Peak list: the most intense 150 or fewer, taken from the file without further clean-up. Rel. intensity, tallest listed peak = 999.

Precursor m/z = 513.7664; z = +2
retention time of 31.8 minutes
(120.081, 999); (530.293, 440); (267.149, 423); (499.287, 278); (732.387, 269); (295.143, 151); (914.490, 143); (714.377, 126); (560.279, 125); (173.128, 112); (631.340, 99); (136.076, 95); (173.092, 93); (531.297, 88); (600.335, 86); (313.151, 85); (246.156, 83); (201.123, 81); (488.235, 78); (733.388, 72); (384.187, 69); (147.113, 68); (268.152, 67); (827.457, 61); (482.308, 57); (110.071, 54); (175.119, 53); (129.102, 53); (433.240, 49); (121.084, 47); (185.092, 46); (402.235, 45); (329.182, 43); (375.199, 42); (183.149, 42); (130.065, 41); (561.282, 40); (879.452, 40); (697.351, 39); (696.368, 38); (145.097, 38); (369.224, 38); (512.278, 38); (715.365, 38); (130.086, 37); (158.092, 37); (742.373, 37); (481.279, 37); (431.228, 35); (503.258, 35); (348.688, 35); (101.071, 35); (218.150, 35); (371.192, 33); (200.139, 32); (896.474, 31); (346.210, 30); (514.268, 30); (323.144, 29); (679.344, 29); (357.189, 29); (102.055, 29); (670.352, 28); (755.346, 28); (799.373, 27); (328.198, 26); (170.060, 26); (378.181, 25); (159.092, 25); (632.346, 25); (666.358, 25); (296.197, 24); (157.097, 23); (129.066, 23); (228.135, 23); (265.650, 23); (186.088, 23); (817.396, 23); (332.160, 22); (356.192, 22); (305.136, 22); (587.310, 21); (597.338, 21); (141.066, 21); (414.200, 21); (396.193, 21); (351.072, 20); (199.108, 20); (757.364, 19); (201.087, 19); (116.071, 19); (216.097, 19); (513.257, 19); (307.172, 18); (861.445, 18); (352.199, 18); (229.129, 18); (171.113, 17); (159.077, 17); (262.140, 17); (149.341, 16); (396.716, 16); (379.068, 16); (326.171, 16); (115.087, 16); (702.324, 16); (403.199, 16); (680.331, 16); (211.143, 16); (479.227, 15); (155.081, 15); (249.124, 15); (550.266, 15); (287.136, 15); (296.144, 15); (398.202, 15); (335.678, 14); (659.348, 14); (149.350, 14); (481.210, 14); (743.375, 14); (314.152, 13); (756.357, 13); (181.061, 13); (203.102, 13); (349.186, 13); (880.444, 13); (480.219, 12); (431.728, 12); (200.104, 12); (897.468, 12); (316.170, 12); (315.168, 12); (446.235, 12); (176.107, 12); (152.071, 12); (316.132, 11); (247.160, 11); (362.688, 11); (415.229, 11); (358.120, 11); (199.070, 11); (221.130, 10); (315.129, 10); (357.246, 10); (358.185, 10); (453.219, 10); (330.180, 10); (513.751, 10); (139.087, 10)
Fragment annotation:
  147.113 y1
  218.150 y2
  346.210 y3
  433.240 y4
  530.293 y5
  265.650 y5 2+
  631.340 y6
  316.170 y6 2+
  732.387 y7
  879.452 y8
  295.143 b2
  396.193 b3
  129.102 y1-H2O
  130.086 y1-NH3
  200.139 y2-H2O
  201.123 y2-NH3
  328.198 y3-H2O
  329.182 y3-NH3
  415.229 y4-H2O
  307.172 y6-H2O 2+
  714.377 y7-H2O
  715.365 y7-NH3
  358.185 y7-NH3 2+
  861.445 y8-H2O
  431.228 y8-H2O 2+
  378.181 b3-H2O
  479.227 b4-H2O
  267.149 a2
  157.097 internal PS-CO
  171.113 internal TP-CO
  185.092 internal PS
  199.108 internal TP
  200.104 internal QA
  203.102 internal TT
  216.097 internal SQ
  221.130 internal FT-CO
  249.124 internal FT
  287.136 internal SQA
  313.151 internal PSQ
  384.187 internal PSQA
  414.200 internal TPSQ
  101.071 imm Q
  120.081 imm F
  121.084 imm F 13C
  268.152 a2 13C
  296.144 b2 13C
  314.152 internal PSQ 13C
  431.728 y8-H2O 2+ 13C
  531.297 y5 13C
  632.346 y6 13C
  733.388 y7 13C
Candidate: FFTTPSQAK
How sure: 99%
Modifications: none | Mass error: +0.0 ppm | Explained intensity: 56% | Species: Homo sapiens | Precursor neutral mass: 1025.518 Da | Order taken from the database: none

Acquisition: The sample was prepared from Homo sapiens. Conditions of this sample: strain: OSU-CLL; material: cells; treatment: alkyne-tagged analog 19; time: 2 h; extract: click-chemistry biotin azide streptavidin pull-down, tryptic digest. The peptides result from digestion with trypsin. Acquired on Orbitrap Fusion Lumos with HCD.